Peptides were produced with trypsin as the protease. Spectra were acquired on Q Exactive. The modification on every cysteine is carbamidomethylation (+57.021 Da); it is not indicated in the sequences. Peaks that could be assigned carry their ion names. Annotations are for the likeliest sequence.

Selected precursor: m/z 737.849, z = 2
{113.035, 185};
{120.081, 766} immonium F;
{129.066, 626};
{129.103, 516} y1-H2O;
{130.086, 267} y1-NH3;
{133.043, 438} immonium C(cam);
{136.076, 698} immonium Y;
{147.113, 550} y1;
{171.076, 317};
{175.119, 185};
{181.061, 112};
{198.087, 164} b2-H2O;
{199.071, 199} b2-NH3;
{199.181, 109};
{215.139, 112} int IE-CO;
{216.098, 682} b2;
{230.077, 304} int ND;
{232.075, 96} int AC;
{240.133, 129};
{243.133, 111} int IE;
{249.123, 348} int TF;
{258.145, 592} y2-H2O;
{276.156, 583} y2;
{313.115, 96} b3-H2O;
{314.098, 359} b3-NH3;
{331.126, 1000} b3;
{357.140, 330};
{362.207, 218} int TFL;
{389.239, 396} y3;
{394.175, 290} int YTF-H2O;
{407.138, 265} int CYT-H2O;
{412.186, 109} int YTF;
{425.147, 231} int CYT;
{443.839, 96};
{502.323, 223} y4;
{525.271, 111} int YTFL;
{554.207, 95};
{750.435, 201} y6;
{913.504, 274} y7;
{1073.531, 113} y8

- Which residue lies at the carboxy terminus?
  Lysine, K.

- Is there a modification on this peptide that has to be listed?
  No modifications to list.

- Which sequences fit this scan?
  TNDACYTFLIEK (99%)

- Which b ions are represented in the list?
  b2 and b3.

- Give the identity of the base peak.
  The ion b3 gives the peak at m/z 331.126; it corresponds to the first 3 residues (TND), charge 1+.

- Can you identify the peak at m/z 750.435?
  The peak at m/z 750.435 is assigned to y6, which represents the last 6 residues (TFLIEK), charge 1+.